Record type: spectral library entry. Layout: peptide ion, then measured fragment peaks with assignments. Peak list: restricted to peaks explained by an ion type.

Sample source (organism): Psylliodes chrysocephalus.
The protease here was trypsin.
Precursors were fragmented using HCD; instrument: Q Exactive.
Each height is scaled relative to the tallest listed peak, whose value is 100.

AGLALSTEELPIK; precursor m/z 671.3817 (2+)
129.102 10 y1-H2O
130.086 7 y1-NH3
147.113 19 y1
157.134 15 int(LA-CO)
171.113 5 int(GL)
173.128 7 int(LS-CO)
183.149 27 int(LP-CO)
185.128 15 int(LA)
201.124 15 int(LS)
211.144 51 int(LP)
242.150 97 b3
285.193 23 a4
313.187 66 b4
324.228 27 int(LPI)
355.237 8 int(GLAL)
357.249 77 y3
398.276 26 a5
426.271 12 b5
447.172 5 int(STEE)
470.334 18 y4
599.378 9 y5
662.379 5 parent-H2O++
728.421 11 y6
829.469 27 y7
916.498 100 y8
1029.583 57 y9
1100.629 30 y10
Estimated probability: 90%

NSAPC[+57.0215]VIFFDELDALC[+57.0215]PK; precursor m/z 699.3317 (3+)
147.112 37 y1
202.083 38 b2
244.165 67 y2
273.118 21 b3
300.156 27 int(LDA)
357.158 78 int(PC[+57.0215]V)
404.195 82 y3
470.245 38 int(PC[+57.0215]VI)
517.282 27 y4
588.319 34 y5
629.270 33 b6
703.346 100 y6
742.357 30 b7
816.431 46 y7
945.471 29 y8
1060.498 44 y9
1207.561 20 y10
Estimated probability: 99%

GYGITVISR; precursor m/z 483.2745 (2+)
72.081 17 imm. V
86.097 100 imm. L/I
136.076 30 imm. Y
143.118 52 int(GI-CO)
171.113 22 int(GI)
173.128 1 int(TV-CO)
175.119 10 y1
185.165 37 int(VI-CO)
193.097 77 a2
201.123 3 int(TV)
213.159 9 int(VI)
215.138 2 int(IT)
221.092 20 b2
245.127 4 y2-NH3
262.149 5 y2
278.113 32 b3
358.210 3 y3-NH3
364.228 3 y7-H2O++
375.236 11 y3
474.273 12 parent-H2O++
575.351 68 y5
688.433 5 y6
745.456 41 y7
Estimated probability: 99%

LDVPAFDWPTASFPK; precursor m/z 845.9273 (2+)
120.081 12 imm. F
129.102 7 y1-H2O
141.102 35 int(PA-CO)
147.112 5 y1
159.091 7 imm. W
169.097 56 int(PA)
201.124 12 a2
226.155 8 y2-H2O
229.118 57 b2
244.166 44 y2
268.166 6 int(VPA)
316.166 19 int(PAF)
328.186 12 b3
385.187 8 int(WPT)
391.234 13 y3
425.242 5 b4
431.192 62 int(PAFD)
478.266 13 y4
504.245 8 int(PTASF)
549.304 6 y5
617.271 20 int(PAFDW)
650.351 5 y6
673.330 7 y12-H2O++
682.338 83 y12++
731.874 11 y13++
747.404 100 y7
933.483 55 y8
1048.510 39 y9
1195.578 50 y10
1266.617 28 y11
1363.668 54 y12
Estimated probability: 99%

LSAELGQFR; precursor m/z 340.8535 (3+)
84.045 9 imm. E-H2O
86.097 100 imm. L/I
101.071 4 imm. Q
102.055 3 imm. E
120.081 11 imm. F
131.081 8 int(SA-CO)
141.066 2 int(SA-H2O)
158.093 4 y1-NH3
159.076 6 int(SA)
173.092 2 int(AE-CO)
173.129 5 a2
175.119 11 y1
183.113 7 b2-H2O
186.087 4 int(GQ)
201.087 6 int(AE)
201.122 6 b2
217.114 2 y3-NH3++
244.165 2 a3
245.625 3 y4-NH3++
254.150 12 b3-H2O
272.159 5 b3
288.118 6 int(SAE)
305.161 3 y2-NH3
322.187 20 y2
373.207 4 a4
383.191 2 b4-H2O
401.202 10 b4
433.219 7 y3-NH3
450.246 8 y3
490.241 11 y4-NH3
507.267 15 y4
620.349 4 y5
Estimated probability: 99%

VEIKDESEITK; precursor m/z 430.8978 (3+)
102.055 8 imm. E
129.102 100 y1-H2O
130.087 18 y1-NH3
147.113 31 y1
197.128 3 int(IT-H2O)
201.124 43 a2
215.139 22 int(IT)
229.118 20 b2
230.148 3 y2-H2O
242.186 3 int(IK)
248.161 26 y2
343.231 3 y3-H2O
357.211 2 int(IKD)
361.244 7 y3
466.731 8 y8-NH3++
475.245 39 y8++
490.288 3 y4
531.788 30 y9++
577.315 8 y5
587.304 46 y10-H2O++
596.310 17 y10++
706.357 8 y6
803.379 6 y7-H2O
821.389 33 y7
949.482 12 y8
Estimated probability: 99%